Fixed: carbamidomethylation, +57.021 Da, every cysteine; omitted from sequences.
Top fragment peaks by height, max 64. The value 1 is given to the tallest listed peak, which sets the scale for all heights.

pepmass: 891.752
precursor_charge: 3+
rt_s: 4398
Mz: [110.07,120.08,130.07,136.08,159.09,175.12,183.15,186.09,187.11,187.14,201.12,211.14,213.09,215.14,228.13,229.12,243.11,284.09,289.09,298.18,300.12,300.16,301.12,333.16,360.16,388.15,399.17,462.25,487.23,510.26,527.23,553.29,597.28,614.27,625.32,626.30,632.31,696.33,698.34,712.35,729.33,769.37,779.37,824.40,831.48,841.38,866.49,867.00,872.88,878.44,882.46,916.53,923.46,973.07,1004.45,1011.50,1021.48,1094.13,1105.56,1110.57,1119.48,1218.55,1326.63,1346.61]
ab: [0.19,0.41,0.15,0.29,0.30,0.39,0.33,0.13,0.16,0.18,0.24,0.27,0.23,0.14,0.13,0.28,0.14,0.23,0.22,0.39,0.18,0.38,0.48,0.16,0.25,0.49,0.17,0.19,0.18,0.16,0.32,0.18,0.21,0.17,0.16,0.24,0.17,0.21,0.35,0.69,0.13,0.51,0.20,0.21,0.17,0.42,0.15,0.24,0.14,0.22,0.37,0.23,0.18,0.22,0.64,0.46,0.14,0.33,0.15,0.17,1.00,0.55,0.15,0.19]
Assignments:
175.12,y1
462.25,y3
625.32,y4
712.35,y5
841.38,y6
1004.45,y7
1119.48,y8
1218.55,y9
1346.61,y10
872.88,y13^2
1021.48,y16^2
186.09,b2
301.12,b3
632.31,b6
284.09,b3-NH3
298.18,int PLS
300.12,int SPD
300.16,int DLA
399.17,int PDW
510.26,int PLSPD
527.23,int PDWQ
626.30,int PDWQV
120.08,immonium F
136.08,immonium Y
159.09,immonium W
Sequences that fit:
- GQDLAFPLSPDWQVDYESYTWR | confident, 99%
Modifications: none; Intensity explained: 48%; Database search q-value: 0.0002; Precursor neutral mass: 2672.234 Da; Residues whose order the peaks leave open: G1-Q2, L4-F6, P7-S9, P10-W12, T20-W21
Further peaks fit a co-eluting peptide: GTETHGLVQVTLLDTVELATYCVR (3+, m/z 892.46): y4 597.28, b7 696.33, y5 698.34, y6 769.37, y7 882.46, b9 923.46, y8 1011.50, y9 1110.57

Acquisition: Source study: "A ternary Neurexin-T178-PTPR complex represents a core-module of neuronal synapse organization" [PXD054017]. Species in the dataset: Mus musculus and Rattus norvegicus. The protease here was trypsin. Which fragmentation method? HCD.